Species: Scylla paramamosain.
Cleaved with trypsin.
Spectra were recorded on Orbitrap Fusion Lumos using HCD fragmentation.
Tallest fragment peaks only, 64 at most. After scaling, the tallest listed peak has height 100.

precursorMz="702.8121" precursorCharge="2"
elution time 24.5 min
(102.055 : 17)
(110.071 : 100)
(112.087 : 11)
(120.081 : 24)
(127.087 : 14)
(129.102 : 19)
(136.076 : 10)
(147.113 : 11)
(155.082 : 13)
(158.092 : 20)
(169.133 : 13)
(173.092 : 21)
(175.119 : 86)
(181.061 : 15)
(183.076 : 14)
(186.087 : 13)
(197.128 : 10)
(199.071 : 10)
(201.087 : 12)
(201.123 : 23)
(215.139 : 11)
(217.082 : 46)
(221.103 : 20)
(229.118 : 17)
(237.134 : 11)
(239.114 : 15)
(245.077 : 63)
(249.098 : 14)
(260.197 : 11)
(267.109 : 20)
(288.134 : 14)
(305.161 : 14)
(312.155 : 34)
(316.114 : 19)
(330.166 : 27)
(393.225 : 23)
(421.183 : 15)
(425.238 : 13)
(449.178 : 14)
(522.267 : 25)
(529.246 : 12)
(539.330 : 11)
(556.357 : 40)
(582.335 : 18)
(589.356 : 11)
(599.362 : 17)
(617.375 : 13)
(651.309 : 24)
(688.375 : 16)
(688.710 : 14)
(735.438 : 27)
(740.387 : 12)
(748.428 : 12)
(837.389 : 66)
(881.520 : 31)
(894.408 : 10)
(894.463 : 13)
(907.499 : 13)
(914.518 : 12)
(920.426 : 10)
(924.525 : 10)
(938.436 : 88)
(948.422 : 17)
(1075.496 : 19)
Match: EAEHTWEEAFR, 99%
Molecular formula: C62H85N17O21; Calculated mass: 1403.6106 Da; Share of listed intensity explained: 49%; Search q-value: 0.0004; From protein: Uncharacterized protein (O3P69_009997, A0AAW0SNL7); Protein's organism: Scylla paramamosain; Measured neutral mass: 1403.610 Da; Order not fixed by the main ion series: E1-A2, A9-F10
Explained peaks:
- 110.071: imm H
- 938.436: y7
- 175.119: y1
- 837.389: y6
- 522.267: y4
- 120.081: imm F
- 651.309: y5
- 393.225: y3
- 173.092: a2
- 158.092: y1-17
- 221.103: int(HT-18)
- 267.109: int(EH)
- 1075.496: y8
- 102.055: a1
- 239.114: int(HT)
- 249.098: int(EH-18)
- 305.161: y2-17
- 288.134: int(TW)
- 183.076: b2-18
- 449.178: b4-18
- 529.246: y8-18^2
- 201.087: b2
- 112.087: imm R-17
- 920.426: y7-18